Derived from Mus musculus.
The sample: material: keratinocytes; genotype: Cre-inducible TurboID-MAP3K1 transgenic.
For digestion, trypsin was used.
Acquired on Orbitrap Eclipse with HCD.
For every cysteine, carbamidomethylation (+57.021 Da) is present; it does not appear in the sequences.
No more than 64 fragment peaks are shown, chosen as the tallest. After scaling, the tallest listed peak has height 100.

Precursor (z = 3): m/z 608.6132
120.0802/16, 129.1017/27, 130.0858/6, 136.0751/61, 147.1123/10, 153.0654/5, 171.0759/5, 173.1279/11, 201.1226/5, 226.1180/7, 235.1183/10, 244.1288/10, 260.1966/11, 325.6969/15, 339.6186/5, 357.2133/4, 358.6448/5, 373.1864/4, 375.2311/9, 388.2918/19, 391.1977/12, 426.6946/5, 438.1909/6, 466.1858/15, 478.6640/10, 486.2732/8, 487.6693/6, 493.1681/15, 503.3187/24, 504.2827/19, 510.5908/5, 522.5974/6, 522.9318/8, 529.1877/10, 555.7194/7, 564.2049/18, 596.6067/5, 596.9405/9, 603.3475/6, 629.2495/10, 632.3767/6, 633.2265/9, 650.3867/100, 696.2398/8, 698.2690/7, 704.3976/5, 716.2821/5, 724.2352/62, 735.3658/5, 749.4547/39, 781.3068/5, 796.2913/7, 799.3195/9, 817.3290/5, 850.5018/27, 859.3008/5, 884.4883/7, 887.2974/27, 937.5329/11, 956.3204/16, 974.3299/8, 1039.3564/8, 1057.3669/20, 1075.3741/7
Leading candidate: [Formyl]-DDPHACYSTVFDKLK (highly likely, 85%)
Mods: formylation on the N-terminus
Molecular formula: C80H118N20O27S
Mass error: -1.0 ppm
Explained intensity: 83%
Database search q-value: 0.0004
From protein: Albumin (ALB, P02769)
Location: 387-401
Measured neutral mass: 1822.818 Da
Order not shown by the fragments: D1-D2, P3-H4
Annotated peaks:
147.1123	y1
260.1966	y2
388.2918	y3
503.3187	y4
650.3867	y5
325.6969	y5^2
749.4547	y6
375.2311	y6^2
850.5018	y7
937.5329	y8
522.5974	y13^3
493.1681	b4
564.2049	b5
724.2352	b6
887.2974	b7
974.3299	b8
487.6693	b8^2
1075.3741	b9
129.1017	y1-H2O
130.0858	y1-NH3
632.3767	y5-H2O
956.3204	b8-H2O
478.6640	b8-H2O^2
1057.3669	b9-H2O
529.1877	b9-H2O^2
696.2398	a6
859.3008	a7
173.1279	int. TV-CO
201.1226	int. TV
235.1183	int. PH
244.1288	int. DK
357.2133	int. DKL
391.1977	int. FDK
466.1858	int. PHAC
504.2827	int. FDKL
629.2495	int. PHACY
716.2821	int. PHACYS
120.0802	imm(F)
136.0751	imm(Y)
522.9318	y13^3+i